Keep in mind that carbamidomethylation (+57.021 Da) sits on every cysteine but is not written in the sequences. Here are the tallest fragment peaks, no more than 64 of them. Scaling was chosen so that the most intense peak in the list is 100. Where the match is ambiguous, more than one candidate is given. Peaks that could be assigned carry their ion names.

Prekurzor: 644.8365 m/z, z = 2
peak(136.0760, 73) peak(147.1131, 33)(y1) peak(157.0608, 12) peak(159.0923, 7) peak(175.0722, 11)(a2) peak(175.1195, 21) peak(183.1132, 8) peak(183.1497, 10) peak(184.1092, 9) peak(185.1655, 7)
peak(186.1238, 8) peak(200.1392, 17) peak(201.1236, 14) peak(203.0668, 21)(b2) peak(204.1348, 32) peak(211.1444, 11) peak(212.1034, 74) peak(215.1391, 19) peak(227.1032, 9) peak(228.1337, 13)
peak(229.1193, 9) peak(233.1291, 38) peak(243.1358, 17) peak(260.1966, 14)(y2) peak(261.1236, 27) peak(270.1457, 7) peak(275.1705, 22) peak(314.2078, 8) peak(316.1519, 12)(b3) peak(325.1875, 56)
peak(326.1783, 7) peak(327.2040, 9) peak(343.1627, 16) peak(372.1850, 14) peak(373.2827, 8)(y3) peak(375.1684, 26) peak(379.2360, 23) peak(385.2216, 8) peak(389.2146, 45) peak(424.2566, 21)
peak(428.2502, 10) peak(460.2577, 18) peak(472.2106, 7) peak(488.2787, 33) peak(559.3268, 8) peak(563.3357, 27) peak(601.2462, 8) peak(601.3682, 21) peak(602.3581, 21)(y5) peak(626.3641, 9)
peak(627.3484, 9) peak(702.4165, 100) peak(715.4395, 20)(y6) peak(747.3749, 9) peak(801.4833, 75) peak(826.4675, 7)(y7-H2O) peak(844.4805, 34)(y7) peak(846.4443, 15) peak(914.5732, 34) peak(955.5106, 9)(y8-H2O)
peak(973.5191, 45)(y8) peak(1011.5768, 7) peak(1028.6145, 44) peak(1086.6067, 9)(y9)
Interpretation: SDIEEINDLLK
Assignment confidence: very high
Lower-ranked matches: -
Molecular formula: C55H93N13O22 | Precursor error: +2.0 ppm | Intensity explained: 18% | Bond coverage: 8 of 10 | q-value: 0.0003 | Species: Bombyx mori | Order not shown by the fragments: S1-D2, N7-D8
Probably co-isolated: YPNLVTLVNAGK (2+), giving y2 204.13, b2 261.12, y3 275.17, b3 375.17, y4 389.21, y6 601.37, y7 702.42, y8 801.48, y9 914.57, y10 1028.61

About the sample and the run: Sample organism: Bombyx mori. Sample conditions: material: whole animal; time: pupa, day 3 post-pupation; stage: pupa. Digestion protease: trypsin. Spectra were acquired by HCD fragmentation; the instrument was Orbitrap Exploris 480.